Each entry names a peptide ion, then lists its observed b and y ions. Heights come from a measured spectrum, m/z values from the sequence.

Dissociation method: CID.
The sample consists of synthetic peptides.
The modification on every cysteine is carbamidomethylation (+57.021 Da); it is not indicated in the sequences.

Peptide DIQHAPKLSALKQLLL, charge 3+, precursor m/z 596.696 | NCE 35
229.1183 87 b2
245.1860 106 y2
283.1401 6 b5++
307.7154 12 y5++
331.6665 9 b6++
357.1768 72 b3
358.2700 21 y3
364.2574 24 y6++
395.7140 65 b7++
443.2920 143 y8++
452.2560 326 b8++
486.3286 54 y4
494.2358 158 b4
495.7720 150 b9++
531.2905 289 b10++
565.2729 411 b5
587.8326 110 b11++
612.4079 164 y11++
614.4236 131 y5
647.9265 143 y12++
651.8801 223 b12++
662.3256 50 b6
716.4559 505 y13++
727.5076 196 y6
772.4514 611 b14++
780.4852 269 y14++
790.4206 144 b7
798.5447 134 y7
828.9934 999 b15++
885.5768 244 y8
903.5047 38 b8
990.5367 16 b9
998.6608 55 y9
1061.5739 29 b10
1126.7559 2 y10
1174.6578 48 b11
1223.8086 19 y11
1294.8457 1 y12
1302.7528 5 b12
1430.8114 1 b13

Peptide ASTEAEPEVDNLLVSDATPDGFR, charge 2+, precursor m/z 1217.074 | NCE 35
379.2088 114 y3
389.1667 11 b4
460.2038 6 b5
494.2358 10 y4
589.2464 93 b6
589.2960 93 y11++
591.2885 520 y5
686.2991 6 b7
692.3362 218 y6
763.3734 200 y7
815.3417 24 b8
874.4285 4 y16++
878.4003 225 y8
914.4102 123 b9
922.9549 207 y17++
965.4323 999 y9
987.4762 29 y18++
1022.9948 13 y19++
1029.4371 44 b10
1064.5007 499 y10
1087.5160 27 y20++
1138.0399 81 y21++
1143.4800 48 b11
1177.5848 361 y11
1256.5641 120 b12
1290.6688 74 y12
1369.6482 184 b13
1404.7118 115 y13
1468.7166 374 b14
1519.7388 264 y14
1555.7487 72 b15
1618.8071 72 y15
1670.7755 71 b16
1741.8126 103 b17
1747.8497 20 y16
1842.8604 335 b18
1844.9025 867 y17
1939.9131 3 b19
1973.9451 68 y18

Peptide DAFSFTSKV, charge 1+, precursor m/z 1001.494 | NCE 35
333.2133 140 y3
334.1397 108 b3
421.1718 182 b4
434.2609 459 y4
568.2402 146 b5
581.3293 315 y5
668.3614 487 y6
669.2878 447 b6
756.3199 336 b7
815.4298 404 y7
884.4149 318 b8
886.4669 999 y8

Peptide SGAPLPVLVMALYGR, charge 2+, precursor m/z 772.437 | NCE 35
232.1404 37 y2
313.1506 27 b4
395.2037 110 y3
426.2347 212 b5
508.2878 101 y4
511.2968 11 y9++
523.2875 13 b6
559.8232 132 y10++
579.3250 138 y5
622.3559 86 b7
664.8916 999 y12++
700.4102 119 y13++
710.3654 149 y6
735.4399 58 b8
809.4338 119 y7
834.5084 129 b9
922.5179 176 y8
965.5488 67 b10
1021.5863 19 y9
1036.5859 39 b11
1118.6390 829 y10
1149.6700 53 b12
1231.7231 22 y11
1312.7334 44 b13
1328.7759 111 y12
1369.7548 14 b14

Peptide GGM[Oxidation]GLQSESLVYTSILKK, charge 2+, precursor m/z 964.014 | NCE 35
275.2078 2 y2
319.1071 12 b4
388.2918 46 y3
432.1911 57 b5
501.3759 45 y4
560.2497 45 b6
576.3553 10 y10++
588.4079 97 y5
640.8766 21 y11++
647.2817 32 b7
684.3926 39 y12++
689.4556 148 y6
748.4219 43 y13++
776.3243 76 b8
804.9640 27 y14++
833.4747 146 y15++
852.5189 434 y7
863.3564 119 b9
906.9924 999 y16++
935.5032 73 y17++
951.5873 205 y8
976.4404 39 b10
1064.6714 110 y9
1075.5088 87 b11
1151.7035 284 y10
1238.5721 47 b12
1280.7460 156 y11
1339.6199 53 b13
1367.7781 334 y12
1426.6519 4 b14
1495.8367 201 y13
1539.7360 25 b15
1608.9207 14 y14
1652.8199 28 b16
1665.9421 18 y15
1780.9149 7 b17

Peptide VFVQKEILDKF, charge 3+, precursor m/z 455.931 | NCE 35
166.0863 18 y1
205.1077 1 y3++
247.1441 114 b2
261.6497 16 y4++
294.1812 12 y2
318.1918 7 y5++
346.2125 17 b3
366.2080 23 b6++
409.2082 88 y3
422.7500 32 b7++
446.7606 48 y7++
474.2711 8 b4
479.2920 10 b8++
510.7899 42 y8++
522.2922 85 y4
536.8055 3 b9++
560.3240 999 y9++
600.8530 31 b10++
602.3661 7 b5
633.8583 131 y10++
635.3763 15 y5
731.4086 25 b6
764.4189 5 y6
844.4927 10 b7
892.5139 4 y7
957.5768 1 b8
1020.5724 1 y8
1072.6038 1 b9
1119.6409 1 y9

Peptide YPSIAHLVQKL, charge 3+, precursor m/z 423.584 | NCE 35
132.1019 9 y1
244.1656 12 y4++
260.1969 21 y2
261.1234 103 b2
300.7076 28 y5++
335.1714 64 b6++
348.1554 7 b3
369.2371 589 y6++
388.2554 32 y3
391.7134 36 b7++
404.7556 72 y7++
441.2476 9 b8++
461.2395 42 b4
461.2976 42 y8++
487.3239 109 y4
504.8137 443 y9++
505.2769 288 b9++
532.2766 9 b5
553.3400 999 y10++
569.3244 55 b10++
600.4079 47 y5
669.3355 28 b6
737.4669 13 y6
782.4196 3 b7
808.5040 11 y7
881.4880 4 b8
921.5880 2 y8
1008.6201 1 y9
1009.5466 6 b9

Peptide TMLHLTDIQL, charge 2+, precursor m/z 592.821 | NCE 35
233.0954 14 b2
260.1605 102 y2
346.1795 6 b3
349.1887 9 b6++
373.2445 26 y3
406.7022 14 b7++
463.2442 136 b8++
476.7767 14 y8++
483.2384 22 b4
488.2715 25 y4
527.2735 999 b9++
542.2970 2 y9++
596.3225 3 b5
697.3702 57 b6
702.4033 10 y6
812.3971 67 b7
839.4622 14 y7
925.4811 311 b8
952.5462 27 y8
1053.5398 88 b9

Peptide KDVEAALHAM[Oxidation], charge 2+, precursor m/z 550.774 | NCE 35
166.0532 70 y1
237.0903 244 y2
244.1292 91 b2
272.1423 3 b5++
315.1574 36 y6++
343.1976 77 b3
364.2029 5 b7++
374.1493 362 y3
379.6787 7 y7++
429.2129 21 y8++
432.7323 399 b8++
468.2509 438 b9++
472.2402 125 b4
487.2333 254 y4
543.2773 111 b5
558.2704 150 y5
614.3144 140 b6
629.3076 374 y6
727.3985 246 b7
758.3502 371 y7
857.4186 471 y8
864.4574 442 b8
935.4945 202 b9
972.4455 999 y9

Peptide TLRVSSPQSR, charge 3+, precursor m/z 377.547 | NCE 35
131.5791 1 y2++
175.1190 28 y1
186.1237 5 b3++
195.6084 4 y3++
215.1390 80 b2
235.6579 78 b4++
244.1348 999 y4++
262.1510 118 y2
279.1739 77 b5++
287.6508 89 y5++
322.6899 146 b6++
331.1668 13 y6++
371.2163 314 b7++
371.2401 314 b3
380.7010 3 y7++
390.2096 128 y3
435.2456 82 b8++
458.7516 460 y8++
470.3085 44 b4
478.7616 12 b9++
487.2623 380 y4
515.2936 73 y9++
557.3406 71 b5
574.2944 48 y5
644.3726 375 b6
661.3264 5 y6
760.3948 2 y7

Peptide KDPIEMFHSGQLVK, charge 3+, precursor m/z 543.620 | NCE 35
171.0946 9 b3++
180.1363 4 y3++
244.1292 55 b2
244.1656 55 y4++
246.1812 19 y2
292.1579 6 b5++
316.1923 105 y6++
341.1819 11 b3
357.6782 12 b6++
359.2653 21 y3
384.7218 99 y7++
431.2124 12 b7++
454.2660 15 b4
458.2560 169 y8++
487.3239 43 y4
499.7419 150 b8++
523.7762 138 y9++
571.7686 17 b10++
583.3086 45 b5
588.2975 41 y10++
631.3774 145 y6
635.7979 22 b11++
644.8395 70 y11++
692.3399 121 b12++
693.3659 999 y12++
714.3491 148 b6
741.8741 167 b13++
750.8794 593 y13++
768.4363 68 y7
861.4175 34 b7
915.5047 18 y8
998.4764 3 b8
1046.5452 13 y9
1142.5299 3 b10
1175.5878 9 y10

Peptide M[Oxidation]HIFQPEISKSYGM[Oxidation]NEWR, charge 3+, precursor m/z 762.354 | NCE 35
273.1307 2 b4++
285.1016 170 b2
337.1600 6 b5++
361.1983 142 y2
376.1632 10 y5++
398.1856 277 b3
450.2076 20 b7++
486.2056 33 y7++
506.7497 6 b8++
545.2541 76 b4
550.2657 34 b9++
593.7691 32 y9++
604.2838 57 y4
614.3132 69 b10++
637.2852 100 y10++
657.8292 61 b11++
673.3126 223 b5
693.8271 79 y11++
739.3608 61 b12++
751.3192 45 y5
770.3654 14 b6
806.8749 454 y13++
808.3406 198 y6
841.3893 2 b14++
870.9041 78 y14++
898.4108 38 b15++
899.4080 71 b7
944.4384 999 y15++
962.9320 185 b16++
971.4040 87 y7
1000.9803 739 y16++
1012.4921 106 b8
1055.9717 31 b17++
1058.4360 224 y8
1069.5099 57 y17++
1099.5240 75 b9
1186.5310 13 y9
1227.6190 24 b10
1273.5630 63 y10
1314.6511 11 b11
1386.6471 15 y11
1477.7144 2 b12
1515.6897 2 y12
1612.7424 14 y13